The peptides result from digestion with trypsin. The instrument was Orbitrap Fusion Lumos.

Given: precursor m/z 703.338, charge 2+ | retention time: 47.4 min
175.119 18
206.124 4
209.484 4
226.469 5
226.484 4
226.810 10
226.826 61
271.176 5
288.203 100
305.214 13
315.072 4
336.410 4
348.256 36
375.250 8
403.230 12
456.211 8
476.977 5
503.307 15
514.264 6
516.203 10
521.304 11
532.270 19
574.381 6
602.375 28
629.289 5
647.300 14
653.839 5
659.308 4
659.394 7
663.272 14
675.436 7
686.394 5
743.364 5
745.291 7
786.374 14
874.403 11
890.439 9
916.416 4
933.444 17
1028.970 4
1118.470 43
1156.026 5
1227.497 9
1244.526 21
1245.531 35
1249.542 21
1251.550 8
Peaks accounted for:
175.119,y1
288.203,y2
403.230,y3
532.270,y4
647.300,y5
456.211,b1
874.403,b4
1118.470,b6
271.176,y2-NH3
514.264,y4-H2O
629.289,y5-H2O
786.374,y6-NH3
933.444,y7-NH3
516.203,internal-RDED
305.214,whole tag
Candidate: [+304.2071]-C[+47.9847]FRDEDLR
Probability correct: 90%
Modified residues: a TMTpro tag on the N-terminus and trioxidation on C1 | Monoisotopic mass: 1404.6628 Da | Matched intensity: 44% | Bond coverage: 6 of 7 | Taxon: Bdellovibrio bacteriovorus | Neutral mass: 1404.661 Da | Order not shown by the fragments: F2-R3